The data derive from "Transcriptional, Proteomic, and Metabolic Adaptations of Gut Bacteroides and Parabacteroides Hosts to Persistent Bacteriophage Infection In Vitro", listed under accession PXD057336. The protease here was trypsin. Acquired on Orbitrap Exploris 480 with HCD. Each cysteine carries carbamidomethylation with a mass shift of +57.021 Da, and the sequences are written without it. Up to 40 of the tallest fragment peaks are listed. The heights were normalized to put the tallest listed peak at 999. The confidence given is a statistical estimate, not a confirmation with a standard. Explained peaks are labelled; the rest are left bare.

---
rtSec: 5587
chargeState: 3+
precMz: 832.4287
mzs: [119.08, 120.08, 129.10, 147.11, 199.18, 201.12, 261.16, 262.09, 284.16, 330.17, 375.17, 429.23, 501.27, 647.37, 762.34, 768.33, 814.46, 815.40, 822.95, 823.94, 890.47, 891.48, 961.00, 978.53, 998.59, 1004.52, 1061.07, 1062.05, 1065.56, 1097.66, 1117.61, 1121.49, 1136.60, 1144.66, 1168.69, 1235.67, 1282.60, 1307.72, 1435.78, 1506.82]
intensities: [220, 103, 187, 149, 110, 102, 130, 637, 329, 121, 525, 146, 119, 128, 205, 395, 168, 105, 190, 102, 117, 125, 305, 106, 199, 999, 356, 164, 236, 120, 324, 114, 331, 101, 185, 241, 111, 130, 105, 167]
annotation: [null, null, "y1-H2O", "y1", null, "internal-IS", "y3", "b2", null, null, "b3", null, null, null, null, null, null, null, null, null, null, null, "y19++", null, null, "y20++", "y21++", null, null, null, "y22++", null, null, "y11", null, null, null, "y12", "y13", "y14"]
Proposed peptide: TCLISGSGNVAQYTAEKVLELGGK
Confidence in the match: 90%
Mass error: -3.8 ppm
Matched intensity: 48%
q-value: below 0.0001
Order taken from the database: T1-C2, G6-V10, T14-L21